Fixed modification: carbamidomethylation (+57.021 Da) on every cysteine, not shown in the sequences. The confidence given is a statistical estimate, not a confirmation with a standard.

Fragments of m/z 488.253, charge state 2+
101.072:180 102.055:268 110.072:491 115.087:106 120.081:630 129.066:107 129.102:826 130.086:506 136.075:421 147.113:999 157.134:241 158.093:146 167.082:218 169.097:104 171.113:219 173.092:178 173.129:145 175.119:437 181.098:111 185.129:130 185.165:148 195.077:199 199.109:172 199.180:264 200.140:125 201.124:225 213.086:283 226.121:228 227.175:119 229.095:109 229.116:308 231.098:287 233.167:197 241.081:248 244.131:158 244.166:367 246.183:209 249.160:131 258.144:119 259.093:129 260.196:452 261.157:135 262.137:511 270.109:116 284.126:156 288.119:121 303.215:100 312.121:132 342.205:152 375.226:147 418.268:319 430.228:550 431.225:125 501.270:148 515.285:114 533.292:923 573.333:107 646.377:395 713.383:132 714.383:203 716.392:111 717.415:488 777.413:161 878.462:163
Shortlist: {"EEALDTAVK": "confident, 99%"}
Modifications: none
Elemental formula: C41H70N10O17
Monoisotopic mass: 974.4920 Da
Matched intensity: 39%
Backbone bonds with an ion: 6 of 8
Observed mass: 974.491 Da
Ion assignments: 147.11 = y1 | 533.29 = y5 | 129.10 = y1-H2O | 130.09 = y1-NH3 | 717.42 = y7 | 646.38 = y6 | 418.27 = y4 | 231.10 = a2 | 102.06 = a1 | 241.08 = b2-H2O | 201.12 = y4-NH3++ | 246.18 = y2 | 312.12 = b3-H2O | 259.09 = b2 | 288.12 = internal DTA | 258.14 = y5-H2O++ | 270.11 = internal DTA-H2O | 515.29 = y5-H2O

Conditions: The protease used was trypsin. Fragmentation used: HCD.